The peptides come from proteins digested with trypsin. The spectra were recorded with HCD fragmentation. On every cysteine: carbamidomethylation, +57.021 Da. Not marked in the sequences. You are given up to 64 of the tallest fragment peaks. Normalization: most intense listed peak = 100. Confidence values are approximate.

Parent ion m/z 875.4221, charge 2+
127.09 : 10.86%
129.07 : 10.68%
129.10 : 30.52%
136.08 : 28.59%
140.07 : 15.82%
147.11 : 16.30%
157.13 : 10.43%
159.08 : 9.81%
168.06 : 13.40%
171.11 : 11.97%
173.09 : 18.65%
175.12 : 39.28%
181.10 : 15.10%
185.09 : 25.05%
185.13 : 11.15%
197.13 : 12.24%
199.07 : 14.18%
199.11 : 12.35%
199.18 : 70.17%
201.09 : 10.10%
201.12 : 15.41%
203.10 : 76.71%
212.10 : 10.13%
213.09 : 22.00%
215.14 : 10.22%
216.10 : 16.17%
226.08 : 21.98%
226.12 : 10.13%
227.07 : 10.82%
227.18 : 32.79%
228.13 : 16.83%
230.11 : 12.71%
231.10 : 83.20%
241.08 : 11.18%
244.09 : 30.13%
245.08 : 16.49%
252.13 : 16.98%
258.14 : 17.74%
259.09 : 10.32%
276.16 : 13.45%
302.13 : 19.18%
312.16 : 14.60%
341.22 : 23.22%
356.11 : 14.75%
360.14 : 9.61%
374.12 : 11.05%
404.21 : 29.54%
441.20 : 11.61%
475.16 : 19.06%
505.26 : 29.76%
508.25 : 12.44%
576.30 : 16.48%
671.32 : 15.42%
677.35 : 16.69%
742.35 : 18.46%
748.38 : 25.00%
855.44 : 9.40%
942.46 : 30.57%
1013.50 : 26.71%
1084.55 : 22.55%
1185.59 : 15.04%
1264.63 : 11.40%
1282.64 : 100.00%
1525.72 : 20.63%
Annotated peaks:
147.11: y(1)
276.16: y(2)
404.21: y(4)
505.26: y(5)
576.30: y(6)
677.35: y(7)
748.38: y(8)
231.10: b(2)
360.14: b(3)
475.16: b(4)
129.10: y(1)-H2O
258.14: y(2)-H2O
213.09: b(2)-H2O
203.10: a(2)
212.10: int. ATG-H2O
230.11: int. ATG
302.13: int. TEA
356.11: int. EED-H2O
374.12: int. EED
Peptide matches: {"TEEDLTEAIATATGAEK": "very high"}
Mods: none; Error: -1.1 ppm; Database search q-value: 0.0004; Residues the ladder does not order: T1-E2, L5-I9, G14-A15